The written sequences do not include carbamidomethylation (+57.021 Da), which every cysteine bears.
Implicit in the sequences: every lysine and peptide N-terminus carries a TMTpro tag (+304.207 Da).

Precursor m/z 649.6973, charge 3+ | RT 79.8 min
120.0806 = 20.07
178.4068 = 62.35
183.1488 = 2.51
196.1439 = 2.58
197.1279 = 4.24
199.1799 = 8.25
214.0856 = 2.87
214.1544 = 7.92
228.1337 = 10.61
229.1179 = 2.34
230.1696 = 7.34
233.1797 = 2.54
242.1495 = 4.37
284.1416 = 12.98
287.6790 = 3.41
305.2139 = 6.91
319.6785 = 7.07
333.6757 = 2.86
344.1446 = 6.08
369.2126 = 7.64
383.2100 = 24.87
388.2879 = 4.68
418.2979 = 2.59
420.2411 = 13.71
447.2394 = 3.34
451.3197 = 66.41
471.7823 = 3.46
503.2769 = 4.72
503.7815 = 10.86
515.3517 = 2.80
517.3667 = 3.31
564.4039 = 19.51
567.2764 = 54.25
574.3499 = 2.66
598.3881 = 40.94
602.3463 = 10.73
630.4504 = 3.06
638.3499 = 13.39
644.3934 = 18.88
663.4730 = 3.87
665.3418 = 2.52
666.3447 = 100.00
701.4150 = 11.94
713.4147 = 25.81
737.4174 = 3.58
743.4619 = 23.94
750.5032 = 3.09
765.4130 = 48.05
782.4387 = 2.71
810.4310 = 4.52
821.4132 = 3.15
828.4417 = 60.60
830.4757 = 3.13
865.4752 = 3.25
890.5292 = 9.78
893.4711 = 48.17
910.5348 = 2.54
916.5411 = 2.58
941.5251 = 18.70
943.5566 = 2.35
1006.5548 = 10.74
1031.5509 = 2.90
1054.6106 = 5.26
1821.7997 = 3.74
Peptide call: DM(+15.99)VVQLIDDFK
Confidence: near certain
Elemental formula: C75[13C]14H145N15[15N]4O26S
Matched intensity: 67%
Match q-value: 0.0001
Source protein: SRSF protein kinase 2 (SRPK2, P78362)
Protein positions: 143-153
Species: Homo sapiens
Interpreted peaks:
| m/z | ion |
|---|---|
| 120.0806 | immonium F |
| 214.1544 | int(QL-CO) |
| 228.1337 | int(VQ) |
| 229.1179 | int(ID) |
| 242.1495 | int(QL) |
| 305.2139 | cleaved tag |
| 344.1446 | int(IDD) |
| 420.2411 | b1 |
| 451.3197 | y1 |
| 503.2769 | b2-CH4SO |
| 567.2764 | b2 |
| 598.3881 | y2 |
| 602.3463 | b3-CH4SO |
| 638.3499 | a3 |
| 666.3447 | b3 |
| 701.4150 | b4-CH4SO |
| 713.4147 | y3 |
| 737.4174 | a4 |
| 765.4130 | b4 |
| 810.4310 | y4-H2O |
| 828.4417 | y4 |
| 865.4752 | a5 |
| 893.4711 | b5 |
| 941.5251 | y5 |
| 1006.5548 | b6 |
| 1054.6106 | y6 |

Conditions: The sample material stems from Homo sapiens. Digestion: trypsin. Instrument: Orbitrap Fusion Lumos, HCD.